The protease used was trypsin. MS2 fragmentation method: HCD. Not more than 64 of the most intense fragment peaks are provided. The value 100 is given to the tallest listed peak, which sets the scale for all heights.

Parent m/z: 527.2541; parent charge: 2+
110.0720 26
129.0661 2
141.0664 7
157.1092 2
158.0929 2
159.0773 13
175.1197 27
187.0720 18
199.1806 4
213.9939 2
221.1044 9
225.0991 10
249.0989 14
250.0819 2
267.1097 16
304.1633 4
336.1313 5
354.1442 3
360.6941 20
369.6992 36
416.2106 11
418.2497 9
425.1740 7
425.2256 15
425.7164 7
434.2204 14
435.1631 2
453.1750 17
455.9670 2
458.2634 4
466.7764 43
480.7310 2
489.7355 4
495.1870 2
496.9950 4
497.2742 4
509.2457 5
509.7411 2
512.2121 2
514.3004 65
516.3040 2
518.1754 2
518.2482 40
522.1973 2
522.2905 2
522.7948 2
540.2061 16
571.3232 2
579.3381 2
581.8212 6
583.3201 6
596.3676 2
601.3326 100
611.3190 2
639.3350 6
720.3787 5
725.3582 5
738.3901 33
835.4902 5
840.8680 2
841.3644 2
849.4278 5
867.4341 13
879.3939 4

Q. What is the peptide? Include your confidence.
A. GEEHSPLER
Conf.: 99%

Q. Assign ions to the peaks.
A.
y(1) 175.1197
y(2) 304.1633
y(4) 514.3004
y(5) 601.3326
y(6) 738.3901
y(6)^2 369.6992
y(7) 867.4341
y(7)^2 434.2204
b(2) 187.0720
b(4) 453.1750
b(5) 540.2061
b(8) 879.3939
y(1)-H2O 157.1092
y(1)-NH3 158.0929
y(4)-NH3 497.2742
y(5)-H2O 583.3201
y(6)-H2O 720.3787
y(6)-H2O^2 360.6941
y(7)-H2O 849.4278
y(8)-H2O^2 489.7355
b(4)-H2O 435.1631
b(5)-H2O 522.1973
a(2) 159.0773
a(5) 512.2121
prec-H2O^2 518.2482
int(HS) 225.0991
int(EH-H2O) 249.0989
int(EH) 267.1097
int(EHS-H2O) 336.1313
int(EHS) 354.1442
immonium H 110.0720